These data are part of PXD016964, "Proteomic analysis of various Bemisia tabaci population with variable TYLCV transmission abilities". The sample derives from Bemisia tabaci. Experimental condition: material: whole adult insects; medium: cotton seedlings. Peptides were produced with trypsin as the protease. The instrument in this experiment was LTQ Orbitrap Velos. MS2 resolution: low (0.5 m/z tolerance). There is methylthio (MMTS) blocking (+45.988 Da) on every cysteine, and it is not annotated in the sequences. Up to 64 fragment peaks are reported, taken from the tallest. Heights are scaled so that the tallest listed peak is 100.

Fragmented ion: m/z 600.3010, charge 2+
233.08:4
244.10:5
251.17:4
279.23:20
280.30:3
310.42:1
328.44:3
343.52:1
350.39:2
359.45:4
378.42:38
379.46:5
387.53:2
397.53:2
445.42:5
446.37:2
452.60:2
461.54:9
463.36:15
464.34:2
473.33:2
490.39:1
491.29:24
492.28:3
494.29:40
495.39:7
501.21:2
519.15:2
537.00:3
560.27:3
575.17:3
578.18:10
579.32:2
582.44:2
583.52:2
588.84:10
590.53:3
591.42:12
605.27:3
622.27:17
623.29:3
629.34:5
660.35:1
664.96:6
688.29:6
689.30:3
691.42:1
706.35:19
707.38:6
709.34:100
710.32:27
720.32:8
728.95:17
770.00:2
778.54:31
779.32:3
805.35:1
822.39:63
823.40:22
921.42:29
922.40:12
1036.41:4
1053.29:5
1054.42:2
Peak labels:
m/z 494.29: y4
m/z 622.27: y5
m/z 709.34: y6
m/z 822.39: y7
m/z 921.42: y8
m/z 461.54: y8^2
m/z 279.23: b2
m/z 378.42: b3
m/z 491.29: b4
m/z 578.18: b5
m/z 706.35: b6
m/z 1053.29: b9
m/z 605.27: y5-NH3
m/z 473.33: b4-H2O
m/z 560.27: b5-H2O
m/z 688.29: b6-H2O
m/z 251.17: a2
m/z 463.36: a4
m/z 591.42: p-H2O^2
m/z 379.46: b3 13C
m/z 492.28: b4 13C
m/z 495.39: y4 13C
m/z 579.32: b5 13C
m/z 623.29: y5 13C
m/z 707.38: b6 13C
m/z 710.32: y6 13C
m/z 823.40: y7 13C
m/z 922.40: y8 13C
m/z 1054.42: b9 13C
Leading candidate: YDVISQPSYK
Posterior probability: 99%
Mods: none
Formula: C55H82N12O18
Theoretical neutral mass: 1198.5870 Da
Mass error: +0.4 ppm
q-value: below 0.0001
Protein match: Cuticular protein (BEMITA_LOCUS7113, A0A9P0AD16)
Position in protein: 79-88
Species: Bemisia tabaci